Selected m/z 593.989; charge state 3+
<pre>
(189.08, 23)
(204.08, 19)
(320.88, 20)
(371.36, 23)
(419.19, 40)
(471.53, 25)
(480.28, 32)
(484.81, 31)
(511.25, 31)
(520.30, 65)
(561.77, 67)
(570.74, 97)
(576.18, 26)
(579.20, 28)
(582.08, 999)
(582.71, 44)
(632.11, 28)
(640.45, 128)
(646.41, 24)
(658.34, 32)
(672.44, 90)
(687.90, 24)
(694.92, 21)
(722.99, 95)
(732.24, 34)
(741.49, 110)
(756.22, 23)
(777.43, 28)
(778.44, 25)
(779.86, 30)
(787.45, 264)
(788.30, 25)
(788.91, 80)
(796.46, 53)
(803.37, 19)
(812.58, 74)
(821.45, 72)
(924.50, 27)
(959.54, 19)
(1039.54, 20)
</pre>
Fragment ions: 204.08 = y2 +GK; 640.45 = y6; 741.49 = y7 +T; 371.36 = y7^2; 812.58 = y8 +A; 959.54 = y9 +F; 480.28 = y9^2; 796.46 = y15^2; 189.08 = b2 +ST; 419.19 = b4 +ET; 658.34 = b7 +PAA; 821.45 = b8 +Y; 484.81 = b9^2 +F; 1039.54 = b10 +A; 520.30 = b10^2; 570.74 = b11^2 +T; 788.91 = b15^2; 672.44 = y13-H2O^2; 722.99 = y14-H2O^2; 787.45 = y15-H2O^2; 803.37 = b8-H2O; 511.25 = b10-H2O^2
Match: STETPAAYFATPLLLGK [near certain, 99%]
Mods: none; Calculated mass: 1778.9455 Da; Matched intensity: 49%; Bonds covered: 8 of 16; Precursor neutral mass: 1778.945 Da; Order not shown by the fragments: S1-T2, E3-T4, P5-A7, P12-L15, G16-K17

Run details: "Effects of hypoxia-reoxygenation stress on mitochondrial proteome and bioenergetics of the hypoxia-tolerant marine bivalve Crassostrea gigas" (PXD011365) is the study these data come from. This sample is of Magallana gigas origin. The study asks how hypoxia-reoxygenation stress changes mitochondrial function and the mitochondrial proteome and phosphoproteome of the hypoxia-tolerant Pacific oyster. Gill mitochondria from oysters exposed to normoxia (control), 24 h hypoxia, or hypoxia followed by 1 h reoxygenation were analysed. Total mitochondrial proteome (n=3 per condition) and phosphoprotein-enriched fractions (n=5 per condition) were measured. Sample details: material: gill mitochondria. Digestion: trypsin. These are CID spectra. Fragment m/z values are accurate only to about 0.5.